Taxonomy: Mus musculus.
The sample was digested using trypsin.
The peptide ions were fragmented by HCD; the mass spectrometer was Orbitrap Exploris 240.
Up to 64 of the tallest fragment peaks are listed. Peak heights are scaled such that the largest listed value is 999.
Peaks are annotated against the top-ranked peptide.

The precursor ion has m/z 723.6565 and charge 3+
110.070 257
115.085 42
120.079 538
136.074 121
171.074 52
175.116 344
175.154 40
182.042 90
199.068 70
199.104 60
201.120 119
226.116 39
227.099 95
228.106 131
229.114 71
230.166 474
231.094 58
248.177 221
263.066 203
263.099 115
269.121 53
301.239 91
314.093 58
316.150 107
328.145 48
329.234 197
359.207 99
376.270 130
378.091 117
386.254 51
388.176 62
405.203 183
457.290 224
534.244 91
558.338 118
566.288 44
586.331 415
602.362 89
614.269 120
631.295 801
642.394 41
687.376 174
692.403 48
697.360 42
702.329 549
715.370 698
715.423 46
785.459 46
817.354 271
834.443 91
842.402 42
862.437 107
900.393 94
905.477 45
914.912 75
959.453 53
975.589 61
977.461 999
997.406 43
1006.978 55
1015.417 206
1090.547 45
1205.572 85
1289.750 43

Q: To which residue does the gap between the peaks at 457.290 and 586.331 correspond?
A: The separation is 129.041, consistent with glutamate (E) at residue mass 129.043.

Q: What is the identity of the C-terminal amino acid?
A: Arginine, R.

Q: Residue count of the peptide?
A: 16 amino acid residues.

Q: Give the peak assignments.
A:
immonium F: 120.079
y1: 175.116
internal PE-CO: 199.104
internal DI-CO: 201.120
internal PE: 227.099
internal DI: 229.114
whole tag: 230.166
internal ET: 231.094
internal DM[Oxidation]: 263.066
internal FD: 263.099
a1: 301.239
y5++: 316.150
internal PET: 328.145
b1: 329.234
internal DM[Oxidation]D: 378.091
y3-NH3: 388.176
y3: 405.203
b2: 457.290
y4: 534.244
a3: 558.338
b3: 586.331
y5-NH3: 614.269
y5: 631.295
a4: 687.376
b4-H2O: 697.360
y6: 702.329
b4: 715.370
y7: 817.354
a5: 834.443
b5: 862.437
y8-CH4SO: 900.393
b6-H2O: 959.453
b6: 977.461
y9-CH4SO: 1015.417
b7: 1090.547
b8: 1205.572

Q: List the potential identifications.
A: [TMT6plex]-VQEEFDIDM[Oxidation]DAPETER [almost certain]

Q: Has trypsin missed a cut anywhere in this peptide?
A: Count: 0.